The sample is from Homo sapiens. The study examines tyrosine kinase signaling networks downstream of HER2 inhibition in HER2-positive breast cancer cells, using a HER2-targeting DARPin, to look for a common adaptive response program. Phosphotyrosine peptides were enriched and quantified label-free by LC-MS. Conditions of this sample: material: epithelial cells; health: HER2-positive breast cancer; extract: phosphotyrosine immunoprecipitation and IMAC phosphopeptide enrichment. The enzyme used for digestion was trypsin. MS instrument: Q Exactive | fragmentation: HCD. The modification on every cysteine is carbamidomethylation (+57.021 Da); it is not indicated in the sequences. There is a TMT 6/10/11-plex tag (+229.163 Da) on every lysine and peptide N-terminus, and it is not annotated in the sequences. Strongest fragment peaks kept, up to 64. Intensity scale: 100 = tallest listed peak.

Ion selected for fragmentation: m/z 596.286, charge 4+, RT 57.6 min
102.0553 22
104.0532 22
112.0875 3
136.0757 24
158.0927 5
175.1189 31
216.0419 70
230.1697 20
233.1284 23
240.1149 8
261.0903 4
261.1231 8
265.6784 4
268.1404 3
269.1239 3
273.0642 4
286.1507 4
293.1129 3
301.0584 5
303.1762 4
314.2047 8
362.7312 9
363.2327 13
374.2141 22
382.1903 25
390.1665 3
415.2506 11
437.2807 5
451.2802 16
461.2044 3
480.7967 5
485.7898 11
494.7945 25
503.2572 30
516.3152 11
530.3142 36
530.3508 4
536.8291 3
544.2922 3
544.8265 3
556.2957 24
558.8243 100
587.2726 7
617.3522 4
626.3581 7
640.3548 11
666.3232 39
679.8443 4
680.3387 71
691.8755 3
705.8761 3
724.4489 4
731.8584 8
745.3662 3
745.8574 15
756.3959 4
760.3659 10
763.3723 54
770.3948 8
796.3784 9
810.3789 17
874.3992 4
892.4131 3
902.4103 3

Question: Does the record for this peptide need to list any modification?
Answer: Yes. To be listed: phosphorylation on Y9.

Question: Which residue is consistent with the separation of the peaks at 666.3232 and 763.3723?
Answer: The gap comes to 97.0491. The residue that fits is proline (P), residue mass 97.0528.

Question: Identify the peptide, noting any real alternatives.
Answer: AGKGESAGY(+79.97)MEPYEAQR
Probability: 0.99
Runners-up: none close

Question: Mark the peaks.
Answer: b8++ at 558.8243, b9++ at 680.3387, immonium Y(ph) at 216.0419, y6+ at 763.3723, y5+ at 666.3232, b7++ at 530.3142, y1+ at 175.1189, y4+ at 503.2572, b6++ at 494.7945, y6++ at 382.1903, immonium Y at 136.0757, internal-PY-CO at 233.1284, immonium M at 104.0532, y3+ at 374.2141, immonium E at 102.0553, whole tag at 230.1697, b11++ at 810.3789, b5++ at 451.2802, b10++ at 745.8574, b6-H2O++ at 485.7898, internal-PY at 261.1231, internal-GY(+79.97) at 301.0584, y1-NH3+ at 158.0927, internal-ME at 261.0903, y7-H2O+ at 874.3992, y2-NH3+ at 286.1507, y2+ at 303.1762, internal-GY(+79.97)-CO at 273.0642, internal-PYEA at 461.2044, internal-YE at 293.1129, internal-EPY at 390.1665, immonium R-NH3 at 112.0875, y6-H2O+ at 745.3662, y7+ at 892.4131

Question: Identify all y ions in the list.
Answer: y1, y2, y3, y4, y5, y6 and y7.